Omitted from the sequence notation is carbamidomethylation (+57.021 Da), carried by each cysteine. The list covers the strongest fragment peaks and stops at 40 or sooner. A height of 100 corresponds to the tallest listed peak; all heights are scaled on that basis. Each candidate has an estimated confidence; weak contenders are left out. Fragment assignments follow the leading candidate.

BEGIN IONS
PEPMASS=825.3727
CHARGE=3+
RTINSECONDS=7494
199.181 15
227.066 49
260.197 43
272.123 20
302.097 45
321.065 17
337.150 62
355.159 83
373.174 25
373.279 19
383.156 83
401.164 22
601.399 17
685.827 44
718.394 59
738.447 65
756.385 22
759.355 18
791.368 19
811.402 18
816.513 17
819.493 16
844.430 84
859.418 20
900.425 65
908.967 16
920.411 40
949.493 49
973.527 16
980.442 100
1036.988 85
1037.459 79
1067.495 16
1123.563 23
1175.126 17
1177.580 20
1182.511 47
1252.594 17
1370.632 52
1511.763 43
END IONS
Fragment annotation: 227.066 = b2-H2O, 260.197 = y2, 272.123 = internal DGV, 302.097 = b3, 321.065 = internal CC, 373.174 = a4, 373.279 = y3, 383.156 = b4-H2O, 401.164 = b4, 601.399 = y5, 738.447 = y6, 756.385 = y12^2, 811.402 = y13-H2O^2, 900.425 = y14^2, 980.442 = y15^2, 1036.988 = y16^2, 1511.763 = y12
Peptide call: EDGVLCCQGECQWLHLDLIK as its M+1 isotope
Confidence: 90%
Chemical formula: C105H165N29O34S3
Calculated mass: 2472.1236 Da
Organism: Homo sapiens
Measured neutral mass: 2473.096 Da (M+1 peak)

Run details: The sample is from Homo sapiens. Sample conditions: material: cell lysate tryptic digest; method: 1D RP UHPLC-MS/MS, 180 min gradient. The protease here was trypsin. Fragmentation: HCD.